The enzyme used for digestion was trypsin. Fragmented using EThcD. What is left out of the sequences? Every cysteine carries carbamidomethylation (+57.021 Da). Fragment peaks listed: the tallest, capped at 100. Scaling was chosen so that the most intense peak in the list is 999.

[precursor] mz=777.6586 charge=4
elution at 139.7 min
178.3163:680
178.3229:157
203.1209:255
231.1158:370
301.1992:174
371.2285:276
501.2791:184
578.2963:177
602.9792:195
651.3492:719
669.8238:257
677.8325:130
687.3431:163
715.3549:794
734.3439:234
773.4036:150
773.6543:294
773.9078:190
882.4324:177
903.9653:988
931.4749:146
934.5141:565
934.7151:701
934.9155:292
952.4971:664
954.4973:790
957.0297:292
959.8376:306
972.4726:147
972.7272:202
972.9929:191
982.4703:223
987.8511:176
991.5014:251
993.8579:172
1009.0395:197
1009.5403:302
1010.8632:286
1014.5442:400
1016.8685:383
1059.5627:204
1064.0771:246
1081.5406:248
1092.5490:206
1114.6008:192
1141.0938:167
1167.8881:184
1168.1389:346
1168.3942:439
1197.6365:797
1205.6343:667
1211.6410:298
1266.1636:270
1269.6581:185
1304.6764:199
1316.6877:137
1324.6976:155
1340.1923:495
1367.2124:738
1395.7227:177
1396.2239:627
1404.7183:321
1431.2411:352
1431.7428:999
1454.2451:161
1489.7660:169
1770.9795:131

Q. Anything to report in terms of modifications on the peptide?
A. None.

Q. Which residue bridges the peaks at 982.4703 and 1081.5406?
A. Gap 99.0703: valine (V), residue mass 99.0684.

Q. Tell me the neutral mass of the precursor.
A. Subtract 1.00728 from the m/z and multiply the result by 4: 3106.605 Da.

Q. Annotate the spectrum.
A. y14++ (677.8325), y18++ (903.9653), y18+++ (602.9792), y25++ (1324.6976), y28+++ +AGT (959.8376), z3 +VAK (301.1992), z5 +AE (501.2791), z7 +DA (687.3431), z10 +TGH (982.4703), z11 +V (1081.5406), z14++ +AAD (669.8238), z15++ +E (734.3439), z19++ (952.4971), z20++ +L (1009.0395), z21++ +T (1059.5627), z22++ +Y (1141.0938), z23++ +L (1197.6365), z24++ +H (1266.1636), z25++ +T (1316.6877), z26++ +T (1367.2124), z27++ +G (1395.7227), z28++ +A (1431.2411), z28+++ (954.4973), b2 +MV (231.1158), b12++ (651.3492), c6 (578.2963), c7 +H (715.3549), c9 +LY (991.5014), c10 +T (1092.5490), c11 +L (1205.6343), c16 (1770.9795), c18++ +AA (957.0297), c19++ +D (1014.5442), c20++ +V (1064.0771), c21++ +T (1114.6008), c23++ +GH (1211.6410), c25++ +DA (1304.6764), c26++ +A (1340.1923), c27++ +E (1404.7183), c28++ +V (1454.2451), c29++ +A (1489.7660), z9+H (882.4324), a2 (203.1209), prec-NH3++++ (773.4036), prec-NH3++++ isotope (773.6543), prec-NH3++++ 2nd isotope (773.9078), z20++ isotope (1009.5403), z28++ isotope (1431.7428)

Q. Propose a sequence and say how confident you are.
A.
  MVAGTTHLYTLLPIIEAADVTGHDAAEVAK (0.99)